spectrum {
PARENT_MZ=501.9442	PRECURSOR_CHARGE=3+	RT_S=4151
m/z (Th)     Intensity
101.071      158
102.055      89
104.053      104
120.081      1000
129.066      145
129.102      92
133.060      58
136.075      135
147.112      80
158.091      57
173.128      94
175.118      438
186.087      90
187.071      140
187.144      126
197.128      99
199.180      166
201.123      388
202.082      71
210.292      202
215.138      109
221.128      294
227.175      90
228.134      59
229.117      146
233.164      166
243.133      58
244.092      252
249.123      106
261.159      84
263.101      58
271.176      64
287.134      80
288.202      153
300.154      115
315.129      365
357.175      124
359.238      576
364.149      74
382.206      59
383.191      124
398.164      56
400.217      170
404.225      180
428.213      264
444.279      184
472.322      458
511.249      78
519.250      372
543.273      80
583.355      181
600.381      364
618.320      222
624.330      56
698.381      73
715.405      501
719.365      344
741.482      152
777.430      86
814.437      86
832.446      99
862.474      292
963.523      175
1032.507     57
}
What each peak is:
a2	101.071
Imm-E	102.055
Imm-F	120.081
b2	129.066
a3	158.091
y1	175.118
b3	186.087
int(GE)	187.071
int(IT-CO)	187.144
int(IT-H2O)	197.128
int(II-CO)	199.180
int(IT)	215.138
int(TF-CO)	221.128
int(II)	227.175
int(EI)	243.133
int(DQ)	244.092
int(TF)	249.123
int(FD)	263.101
y2-NH3	271.176
a4	287.134
y2	288.202
int(GEI)	300.154
b4	315.129
int(DQL)	357.175
y3	359.238
int(TFD)	364.149
a5	400.217
b5	428.213
y4	472.322
y5-NH3	583.355
y5	600.381
b7-H2O	624.330
y6-NH3	698.381
y6	715.405
y7	862.474
y8	963.523
Peptide matches: {"AGGEIITFDQLALR": "99%"}
Modified residues: none
Elemental formula: C67H110N18O21
Mass error: +1.0 ppm
Intensity explained: 66%
Cleavages seen: 12 of 13
Residues whose order the peaks leave open: A1-G2

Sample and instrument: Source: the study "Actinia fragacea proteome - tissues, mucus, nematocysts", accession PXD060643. Sample: Actinia fragacea. Sample conditions: material: nematocysts; extract: SDT buffer protein extract, trypsin digest. Protease: trypsin. Tandem mass spectra were obtained on Q Exactive HF.